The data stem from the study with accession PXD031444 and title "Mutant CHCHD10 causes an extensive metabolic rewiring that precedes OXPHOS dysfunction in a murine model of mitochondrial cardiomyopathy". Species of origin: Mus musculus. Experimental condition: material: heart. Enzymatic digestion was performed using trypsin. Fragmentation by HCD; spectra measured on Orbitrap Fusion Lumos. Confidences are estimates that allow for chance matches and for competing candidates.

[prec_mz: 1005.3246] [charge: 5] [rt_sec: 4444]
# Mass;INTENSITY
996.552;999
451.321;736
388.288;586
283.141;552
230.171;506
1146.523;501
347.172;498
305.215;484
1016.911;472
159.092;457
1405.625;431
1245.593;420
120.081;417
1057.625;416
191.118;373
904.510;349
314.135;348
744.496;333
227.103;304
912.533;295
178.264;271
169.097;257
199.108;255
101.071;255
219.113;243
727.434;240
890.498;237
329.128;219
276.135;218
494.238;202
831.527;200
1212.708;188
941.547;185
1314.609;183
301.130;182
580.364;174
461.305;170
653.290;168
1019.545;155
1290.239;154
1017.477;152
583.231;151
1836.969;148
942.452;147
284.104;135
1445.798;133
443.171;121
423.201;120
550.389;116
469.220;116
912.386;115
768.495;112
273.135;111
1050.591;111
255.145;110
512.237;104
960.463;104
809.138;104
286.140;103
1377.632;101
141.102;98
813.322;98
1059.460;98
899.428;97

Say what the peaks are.
y1 at 451.321, y2 at 580.364, y3 at 727.434, y4 at 890.498, y5 at 1019.545, y10 2+ at 904.510, y12 2+ at 996.552, y13 2+ at 1212.708, y16 3+ at 912.533, y17 3+ at 941.547, y19 3+ at 1016.911, y20 3+ at 1050.591, b2 at 219.113, b3 at 347.172, b4 at 494.238, b8 at 960.463, b9 at 1017.477, b10 at 1146.523, b11 at 1245.593, b12 at 1405.625, b8-H2O at 942.452, a2 at 191.118, a12 at 1377.632, int. PA-CO at 141.102, int. PA at 169.097, int. TP at 199.108, int. PE at 227.103, int. NW-CO at 273.135, int. FQ at 276.135, int. PAN at 283.141, int. GEV at 286.140, int. NW at 301.130, int. PES at 314.135, int. C[+57.0215]PA at 329.128, int. FQF at 423.201, int. C[+57.0215]PAN at 443.171, int. PANW at 469.220, int. PESPT at 512.237, int. PTIK[+304.2071] at 744.496, imm(Q) at 101.071, imm(F) at 120.081, imm(W) at 159.092, tag ion at 305.215

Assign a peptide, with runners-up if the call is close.
1. AFQFVETHGEVC[+57.0215]PANWTPESPTIK[+304.2071]PSPTASK[+304.2071]EYFEK[+304.2071], 99%

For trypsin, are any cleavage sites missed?
The sequence shows 1: after K31.

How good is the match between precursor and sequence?
Against the calculated m/z of 1005.3219, the error is +2.7 ppm.

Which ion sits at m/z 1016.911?
For m/z 1016.911, the assignment is y19 3+: the last 19 residues (PESPTIKPSPTASKEYFEK), charge 3+.

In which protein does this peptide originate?
Thioredoxin-dependent peroxide reductase, mitochondrial (Prdx3, P20108), residues 219 to 254 (other genes whose proteins hold it: 1).